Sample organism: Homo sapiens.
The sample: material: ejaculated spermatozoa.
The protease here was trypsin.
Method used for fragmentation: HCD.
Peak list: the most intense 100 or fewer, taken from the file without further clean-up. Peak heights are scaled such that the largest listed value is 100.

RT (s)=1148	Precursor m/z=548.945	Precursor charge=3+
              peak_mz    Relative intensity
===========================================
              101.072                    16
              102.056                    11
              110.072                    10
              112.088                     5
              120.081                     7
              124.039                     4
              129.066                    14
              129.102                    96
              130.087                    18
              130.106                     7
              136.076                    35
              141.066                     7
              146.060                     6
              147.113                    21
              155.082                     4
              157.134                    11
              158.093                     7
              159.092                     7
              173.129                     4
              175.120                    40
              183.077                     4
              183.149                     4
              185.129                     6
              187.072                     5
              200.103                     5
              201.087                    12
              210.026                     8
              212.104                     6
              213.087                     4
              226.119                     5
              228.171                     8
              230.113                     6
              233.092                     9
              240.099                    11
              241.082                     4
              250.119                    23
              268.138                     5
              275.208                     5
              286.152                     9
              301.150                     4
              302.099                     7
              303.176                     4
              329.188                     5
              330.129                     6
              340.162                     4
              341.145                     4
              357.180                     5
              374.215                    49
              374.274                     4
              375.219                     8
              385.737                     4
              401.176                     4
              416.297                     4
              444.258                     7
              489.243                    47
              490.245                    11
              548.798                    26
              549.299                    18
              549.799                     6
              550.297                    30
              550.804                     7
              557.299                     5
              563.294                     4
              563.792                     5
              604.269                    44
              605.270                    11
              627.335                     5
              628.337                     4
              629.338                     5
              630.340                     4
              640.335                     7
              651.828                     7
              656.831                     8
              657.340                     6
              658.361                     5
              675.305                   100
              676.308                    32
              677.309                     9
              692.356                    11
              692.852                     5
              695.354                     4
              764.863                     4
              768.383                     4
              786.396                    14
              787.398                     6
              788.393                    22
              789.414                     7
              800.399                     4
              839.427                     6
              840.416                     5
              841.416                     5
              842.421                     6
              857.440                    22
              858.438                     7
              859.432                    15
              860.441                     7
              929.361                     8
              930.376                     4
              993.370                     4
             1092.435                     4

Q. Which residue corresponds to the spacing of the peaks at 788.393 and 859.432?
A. The spacing of 71.039 matches alanine (A), whose residue mass is 71.037.

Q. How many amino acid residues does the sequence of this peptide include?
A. 15 residues.

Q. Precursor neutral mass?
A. 1643.813 Da, from (m/z − 1.00728) × 3.

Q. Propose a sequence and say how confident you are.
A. VKAEETQAIADDAQR (confident, 98%)

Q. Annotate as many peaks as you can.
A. 101.072 = imm Q | 102.056 = imm E | 112.088 = imm R-NH3 | 157.134 = internal-AI-CO | 158.093 = y1-NH3 | 175.120 = y1 | 183.077 = internal-AE-H2O | 185.129 = internal-AI | 187.072 = internal-AD | 200.103 = internal-QA | 201.087 = internal-AE | 212.104 = internal-TQ-H2O | 228.171 = b2 | 230.113 = internal-TQ | 286.152 = y2-NH3 | 301.150 = internal-TQA | 302.099 = internal-ADD | 303.176 = y2 | 330.129 = internal-AEE | 374.215 = y3 | 375.219 = y3 isotope | 489.243 = y4 | 490.245 = y4 isotope | 557.299 = b5 | 604.269 = y5 | 605.270 = y5 isotope | 640.335 = b6-H2O | 675.305 = y6 | 676.308 = y6 isotope | 677.309 = y6 2nd isotope | 764.863 = y14-NH3++ | 768.383 = b7-H2O | 786.396 = b7 | 787.398 = b7 isotope | 788.393 = y7 | 839.427 = b8-H2O | 840.416 = b8-NH3 | 841.416 = b8-NH3 isotope | 857.440 = b8 | 858.438 = b8 isotope | 859.432 = y8 | 860.441 = y8 isotope

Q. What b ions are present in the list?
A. b2, b5, b7 and b8.

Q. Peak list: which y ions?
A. y1, y2, y3, y4, y5, y6, y7 and y8.

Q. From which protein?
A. Dynein axonemal heavy chain 6 (DNAH6, Q9C0G6), residues 2757 to 2771.

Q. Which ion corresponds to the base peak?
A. The peak at m/z 675.305 is assigned to y6, which represents the last 6 residues (ADDAQR), charge 1+.